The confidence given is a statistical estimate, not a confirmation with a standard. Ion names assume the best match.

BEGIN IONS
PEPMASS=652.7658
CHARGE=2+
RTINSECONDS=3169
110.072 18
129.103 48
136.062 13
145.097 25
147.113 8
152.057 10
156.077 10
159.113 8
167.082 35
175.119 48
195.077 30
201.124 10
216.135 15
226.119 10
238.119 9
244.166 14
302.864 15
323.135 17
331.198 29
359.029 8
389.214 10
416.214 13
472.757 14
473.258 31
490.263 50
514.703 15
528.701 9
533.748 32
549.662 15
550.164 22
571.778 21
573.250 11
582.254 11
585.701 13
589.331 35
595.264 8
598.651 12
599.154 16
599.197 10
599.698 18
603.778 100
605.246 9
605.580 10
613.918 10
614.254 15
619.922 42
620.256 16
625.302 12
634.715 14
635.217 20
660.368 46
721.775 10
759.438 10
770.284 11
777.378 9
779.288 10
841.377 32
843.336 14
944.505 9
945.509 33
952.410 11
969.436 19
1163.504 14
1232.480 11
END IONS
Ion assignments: y1 = 147.113, y3 = 331.198, y5 = 625.302, y7 = 841.377, y8 = 969.436, y9 2+ = 533.748, y1-H2O = 129.103, y2-H2O = 216.135, y7-CH4SO = 777.378, y8-NH3 = 952.410, b3-H3PO4 = 238.119, b6-H3PO4 = 582.254, precursor-H3PO4 2+ = 603.778
Putative IDs:
1. AS(ph)PQSEFM(ox)PSK	near certain, 99%
Chemical formula: C52H82N13O22PS
Matched intensity: 27%
Bond coverage: 6 of 10
From protein: Anillin (ANLN, Q9NQW6)
Position in protein: 791-801
Taxon: Homo sapiens
Measured neutral mass: 1303.517 Da

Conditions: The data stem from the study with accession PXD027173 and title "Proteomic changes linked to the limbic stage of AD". The sample originates from Homo sapiens. Sample details: material: brain tissue, entorhinal cortex; clinical group: Alzheimer's disease (Braak stage III-IV); extract: Fe(III)-IMAC phosphopeptide enrichment. The digestion used trypsin. Acquisition: HCD on Q Exactive HF.